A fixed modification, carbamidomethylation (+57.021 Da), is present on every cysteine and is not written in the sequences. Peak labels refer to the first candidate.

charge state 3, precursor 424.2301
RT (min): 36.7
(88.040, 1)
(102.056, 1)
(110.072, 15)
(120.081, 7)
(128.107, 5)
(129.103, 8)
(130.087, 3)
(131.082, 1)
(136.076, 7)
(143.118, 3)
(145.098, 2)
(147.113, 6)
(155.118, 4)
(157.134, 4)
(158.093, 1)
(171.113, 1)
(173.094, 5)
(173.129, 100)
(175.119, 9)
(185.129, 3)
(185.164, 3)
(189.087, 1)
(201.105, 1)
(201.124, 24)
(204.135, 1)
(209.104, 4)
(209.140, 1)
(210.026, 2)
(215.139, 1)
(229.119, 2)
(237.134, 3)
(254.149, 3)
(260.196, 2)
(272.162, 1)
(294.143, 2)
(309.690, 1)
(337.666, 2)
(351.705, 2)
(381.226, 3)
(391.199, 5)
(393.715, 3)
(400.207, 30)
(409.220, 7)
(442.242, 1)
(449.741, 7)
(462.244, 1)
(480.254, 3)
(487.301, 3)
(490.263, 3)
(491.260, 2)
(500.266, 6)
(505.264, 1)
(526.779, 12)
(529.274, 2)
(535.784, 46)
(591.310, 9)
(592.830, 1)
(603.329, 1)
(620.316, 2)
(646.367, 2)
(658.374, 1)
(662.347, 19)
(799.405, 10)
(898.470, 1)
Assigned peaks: y1 175.119; y4 490.263; y5 591.310; y6 662.347; y7 799.405; y7²⁺ 400.207; y8 898.470; y8²⁺ 449.741; y9²⁺ 500.266; y10²⁺ 535.784; b2 201.124; b3 272.162; y1-NH3 158.093; y9-H2O²⁺ 491.260; y10-H2O²⁺ 526.779; b3-H2O 254.149; a2 173.129; int. AT-CO 145.098; int. LA-CO 157.134; int. AT 173.094; int. LA 185.129; int. HA 209.104; int. VH-CO 209.140; int. VH 237.134; int. ATVH 409.220; Imm-E 102.056; Imm-H 110.072
Suggested sequence: SLATVHATVSER (confidence 99%)
Modified residues: none; Chemical formula: C53H91N17O19; Theoretical neutral mass: 1269.6677 Da; Mass error: +0.6 ppm; Share of listed intensity explained: 77%; Cleavages seen: 8 of 11; Protein: Nid-1 (WBGene00091438, A0A2A6C9R9); Position in protein: 525-536; Protein's organism: Pristionchus pacificus

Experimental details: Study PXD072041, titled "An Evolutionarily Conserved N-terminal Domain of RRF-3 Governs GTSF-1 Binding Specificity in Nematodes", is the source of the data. The study's record names Caenorhabditis briggsae and Pristionchus pacificus. Recorded for this sample: material: whole animals (gravid adults); genotype: wild type; treatment: IgG control (rabbit IgG); time: adult; extract: immunoprecipitation. The sample was digested using trypsin. Mass spectrometer: Q Exactive Plus. Fragmentation method: HCD.